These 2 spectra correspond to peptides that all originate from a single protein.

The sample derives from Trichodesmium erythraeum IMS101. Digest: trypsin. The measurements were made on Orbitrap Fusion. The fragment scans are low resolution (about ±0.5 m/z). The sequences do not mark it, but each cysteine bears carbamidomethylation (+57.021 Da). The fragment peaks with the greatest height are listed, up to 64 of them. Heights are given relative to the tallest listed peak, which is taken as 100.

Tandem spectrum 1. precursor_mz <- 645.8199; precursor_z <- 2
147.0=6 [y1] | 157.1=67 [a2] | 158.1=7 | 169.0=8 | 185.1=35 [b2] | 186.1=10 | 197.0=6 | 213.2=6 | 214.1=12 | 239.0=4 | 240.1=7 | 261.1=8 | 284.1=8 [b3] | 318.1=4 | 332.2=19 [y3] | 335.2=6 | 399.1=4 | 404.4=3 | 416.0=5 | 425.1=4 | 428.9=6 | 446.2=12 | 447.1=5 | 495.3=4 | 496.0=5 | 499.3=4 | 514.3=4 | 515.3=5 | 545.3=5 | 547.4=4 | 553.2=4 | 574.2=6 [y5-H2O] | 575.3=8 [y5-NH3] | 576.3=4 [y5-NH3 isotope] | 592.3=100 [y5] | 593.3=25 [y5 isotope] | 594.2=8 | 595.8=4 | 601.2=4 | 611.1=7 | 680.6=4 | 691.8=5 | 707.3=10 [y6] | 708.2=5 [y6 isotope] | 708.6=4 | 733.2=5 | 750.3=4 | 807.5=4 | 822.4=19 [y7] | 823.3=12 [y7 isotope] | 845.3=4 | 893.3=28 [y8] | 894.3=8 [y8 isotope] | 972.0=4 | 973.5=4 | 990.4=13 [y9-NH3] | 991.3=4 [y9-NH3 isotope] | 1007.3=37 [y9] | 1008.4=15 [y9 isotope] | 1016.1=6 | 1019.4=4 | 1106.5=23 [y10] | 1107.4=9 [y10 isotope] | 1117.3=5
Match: AIVNADDPYGQK, 99%

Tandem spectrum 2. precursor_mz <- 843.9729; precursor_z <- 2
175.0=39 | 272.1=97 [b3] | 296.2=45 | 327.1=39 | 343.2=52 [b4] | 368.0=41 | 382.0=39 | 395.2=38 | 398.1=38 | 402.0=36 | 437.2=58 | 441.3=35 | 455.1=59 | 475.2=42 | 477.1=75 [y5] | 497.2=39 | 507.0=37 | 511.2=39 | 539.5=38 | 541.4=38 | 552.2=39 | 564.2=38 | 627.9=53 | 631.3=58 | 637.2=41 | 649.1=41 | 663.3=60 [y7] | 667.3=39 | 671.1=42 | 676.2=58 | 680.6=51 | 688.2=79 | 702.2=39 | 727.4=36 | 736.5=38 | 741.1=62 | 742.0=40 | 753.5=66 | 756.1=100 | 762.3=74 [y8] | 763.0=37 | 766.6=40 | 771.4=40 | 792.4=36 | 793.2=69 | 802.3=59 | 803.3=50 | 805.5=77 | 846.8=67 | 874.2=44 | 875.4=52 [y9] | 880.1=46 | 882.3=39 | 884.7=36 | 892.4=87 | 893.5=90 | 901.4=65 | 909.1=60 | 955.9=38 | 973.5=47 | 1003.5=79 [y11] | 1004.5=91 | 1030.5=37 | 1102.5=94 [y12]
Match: SAIANGAVGAIVSVSAATK, 99%

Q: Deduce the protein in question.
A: UDP-N-acetylmuramoyl-L-alanyl-D-glutamate--2,6-diaminopimelate ligase (murE, Q10X66).

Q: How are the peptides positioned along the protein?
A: SAIANGAVGAIVSVSAATK (68-86), AIVNADDPYGQK (248-259).

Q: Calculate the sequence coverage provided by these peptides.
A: A total of 31 of 509 residues (6%).